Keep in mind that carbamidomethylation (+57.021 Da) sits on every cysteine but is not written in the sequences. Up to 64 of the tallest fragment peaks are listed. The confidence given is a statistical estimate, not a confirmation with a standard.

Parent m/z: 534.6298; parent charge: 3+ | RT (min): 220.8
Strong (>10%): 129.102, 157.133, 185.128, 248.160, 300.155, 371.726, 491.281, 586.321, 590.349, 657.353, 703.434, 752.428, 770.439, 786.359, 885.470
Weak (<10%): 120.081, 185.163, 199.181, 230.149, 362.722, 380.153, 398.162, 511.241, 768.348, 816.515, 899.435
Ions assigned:
mz,ion
129.102,y1-H2O
157.133,internal-AL-CO
185.128,internal-AL
230.149,y2-H2O
248.160,y2
398.162,b5-NH3
491.281,y5
590.349,y6
703.434,y7
768.348,b8-H2O
786.359,b8
816.515,y8
899.435,b9
Rank 1: QGASALEELLVGSVTK
Reliability: 0.90
Mods: none
Chemical formula: C69H120N18O25
Monoisotopic mass: 1600.8672 Da
Explained intensity: 61%
Bond coverage: 5 of 15
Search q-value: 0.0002
From protein: Universal stress protein family (PP_2648, Q88JK1)
Position in protein: 280-295

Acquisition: Sample source (organism): Pseudomonas putida KT2440. Conditions of this sample: strain: PaW85 (KT2440 isogenic); material: whole cells; genotype: truA deletion; medium: M9 glucose + casamino acids; time: mid-log phase. Proteolytic enzyme: trypsin. Measured on LTQ Orbitrap XL.